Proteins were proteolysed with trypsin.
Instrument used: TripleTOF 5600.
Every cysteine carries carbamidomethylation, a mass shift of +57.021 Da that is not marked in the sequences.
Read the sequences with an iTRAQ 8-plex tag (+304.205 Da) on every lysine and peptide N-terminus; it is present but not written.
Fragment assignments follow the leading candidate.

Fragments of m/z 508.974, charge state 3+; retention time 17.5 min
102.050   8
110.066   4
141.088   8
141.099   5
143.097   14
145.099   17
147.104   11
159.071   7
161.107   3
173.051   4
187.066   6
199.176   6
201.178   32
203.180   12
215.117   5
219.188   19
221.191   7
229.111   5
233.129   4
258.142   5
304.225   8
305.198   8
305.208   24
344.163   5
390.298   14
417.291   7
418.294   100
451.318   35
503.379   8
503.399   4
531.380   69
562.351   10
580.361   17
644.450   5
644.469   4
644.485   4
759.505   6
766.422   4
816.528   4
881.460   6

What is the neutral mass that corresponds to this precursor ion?
1523.900 Da = 3 × (m/z − 1.00728).

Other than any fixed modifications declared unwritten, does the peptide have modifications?
Modifications to report: none.

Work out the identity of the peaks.
* 390.298 = a1+
* 418.294 = b1+
* 451.318 = y1+
* 503.379 = a2+
* 531.380 = b2+
* 562.351 = y2-H2O+
* 580.361 = y2+
* 644.469 = b3+
* 759.505 = b4+
* 766.422 = y4+
* 816.528 = b5+
* 881.460 = y5+

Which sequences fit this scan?
ILIDGEEK
Match confidence: very strong, 99%

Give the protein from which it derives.
Calnexin homolog (Ahy_A03g012339, A0A445DT61), residues 201 to 208 (other genes whose proteins hold it: 1).

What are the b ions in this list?
b1, b2, b3, b4 and b5.